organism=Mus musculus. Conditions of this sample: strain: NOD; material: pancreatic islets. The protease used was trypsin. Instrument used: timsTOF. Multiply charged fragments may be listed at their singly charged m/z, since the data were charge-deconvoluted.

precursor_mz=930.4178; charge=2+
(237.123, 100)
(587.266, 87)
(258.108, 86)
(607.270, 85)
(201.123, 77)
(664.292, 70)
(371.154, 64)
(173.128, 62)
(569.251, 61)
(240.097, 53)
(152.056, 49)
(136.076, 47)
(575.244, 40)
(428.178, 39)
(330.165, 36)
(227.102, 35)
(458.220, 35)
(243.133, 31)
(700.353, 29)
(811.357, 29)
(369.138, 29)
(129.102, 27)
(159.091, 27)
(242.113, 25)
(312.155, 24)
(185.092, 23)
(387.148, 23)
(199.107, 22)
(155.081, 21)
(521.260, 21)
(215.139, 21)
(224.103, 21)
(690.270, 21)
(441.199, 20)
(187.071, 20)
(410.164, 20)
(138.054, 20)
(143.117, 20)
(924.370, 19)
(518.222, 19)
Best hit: SLEQEISFDFGPSGEFA
Probability: 99%
Other contenders: none
Modifications: none; Theoretical neutral mass: 1858.8261 Da; Explained intensity: 74%; Bond coverage: 9 of 16; Measured neutral mass: 1858.821 Da; Cleavage: one end was not made by the enzyme; Residues the ladder does not order: S1-L2, S7-D9, P12-E15, F16-A17
Peak annotations: 237.12 y2+, 587.27 b5+, 258.11 EQ internal, 607.27 y6+, 201.12 b2+, 664.29 y7+, 371.15 PSGE internal, 173.13 a2+, 569.25 b5-H2O+, 240.10 EQ-H2O internal, 330.17 b3+, 458.22 b4+, 243.13 LE internal, 700.35 b6+, 811.36 y8+, 369.14 EQE-H2O internal, 242.11 GPS internal, 312.16 b3-H2O+, 185.09 PS internal, 387.15 EQE internal, 155.08 GP internal, 215.14 LE-CO internal, 224.10 GPS-H2O internal, 441.20 b4-NH3+, 187.07 GE internal, 518.22 PSGEF internal